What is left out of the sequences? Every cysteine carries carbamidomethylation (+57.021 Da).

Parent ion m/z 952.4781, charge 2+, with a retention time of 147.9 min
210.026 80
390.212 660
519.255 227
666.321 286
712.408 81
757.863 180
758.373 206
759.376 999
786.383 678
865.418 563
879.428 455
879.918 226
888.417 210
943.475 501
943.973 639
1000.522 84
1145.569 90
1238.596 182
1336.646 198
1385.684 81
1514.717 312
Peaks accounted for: 390.212 -> y(3) +GWK, 519.255 -> y(4) +E, 666.321 -> y(5) +F, 1145.569 -> y(9), 759.376 -> b(7), 1000.522 -> b(9) +QI, 1385.684 -> b(12) +THF, 1514.717 -> b(13) +E, 757.863 -> b(13)++, 786.383 -> b(14)++ +G, 879.428 -> b(15)++ +W, 943.475 -> prec-H2O++, 943.973 -> prec-NH3++
Peptide candidates:
1. VRFSPGDQITHFEGWK: probable
Chemical formula: C88H126N24O24 | Bond coverage: 7 of 15 | Protein: RNA polymerase-associated protein RapA (rapA, Q88NR0) | Protein positions: 55-70 | Precursor neutral mass: 1902.942 Da | Residues whose order the peaks leave open: V1-D7, Q8-I9, T10-H11

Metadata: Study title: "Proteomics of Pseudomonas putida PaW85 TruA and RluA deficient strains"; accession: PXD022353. Source species: Pseudomonas putida KT2440. The sample: strain: PaW85 (KT2440 isogenic); material: whole cells; genotype: wild type; medium: M9 glucose + casamino acids; time: mid-log phase. Proteolytic enzyme: trypsin. Acquisition was done on LTQ Orbitrap XL.